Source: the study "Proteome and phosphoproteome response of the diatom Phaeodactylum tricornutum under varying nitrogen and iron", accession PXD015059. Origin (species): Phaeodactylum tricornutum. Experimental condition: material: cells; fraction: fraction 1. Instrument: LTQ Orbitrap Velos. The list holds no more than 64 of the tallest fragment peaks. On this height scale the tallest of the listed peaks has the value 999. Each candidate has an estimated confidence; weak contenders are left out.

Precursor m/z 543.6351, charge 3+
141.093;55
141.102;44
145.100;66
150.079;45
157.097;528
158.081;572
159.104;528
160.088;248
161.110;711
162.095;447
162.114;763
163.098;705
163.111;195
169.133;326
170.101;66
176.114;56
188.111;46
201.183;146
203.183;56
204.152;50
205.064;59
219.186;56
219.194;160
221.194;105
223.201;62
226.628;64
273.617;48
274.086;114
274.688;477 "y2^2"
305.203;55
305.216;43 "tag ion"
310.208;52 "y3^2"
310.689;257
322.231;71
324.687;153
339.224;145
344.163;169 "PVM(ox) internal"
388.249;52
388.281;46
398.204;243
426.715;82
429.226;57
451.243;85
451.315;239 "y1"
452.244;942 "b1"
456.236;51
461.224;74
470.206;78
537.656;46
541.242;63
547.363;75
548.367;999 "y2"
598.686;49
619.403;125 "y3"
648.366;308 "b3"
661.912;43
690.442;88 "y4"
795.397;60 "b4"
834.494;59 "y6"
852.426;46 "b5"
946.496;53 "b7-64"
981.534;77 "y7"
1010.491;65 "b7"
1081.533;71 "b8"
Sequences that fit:
1) (itraq8)-M(ox)PVM(ox)GSAAPK(itraq8) (0.99)
Elemental formula: C56[13C]14H121N17[15N]2O20S2; Theoretical neutral mass: 1627.8887 Da; Intensity explained: 33%; Bonds covered: 8 of 9; Observed mass: 1627.883 Da; Order not shown by the fragments: P2-V3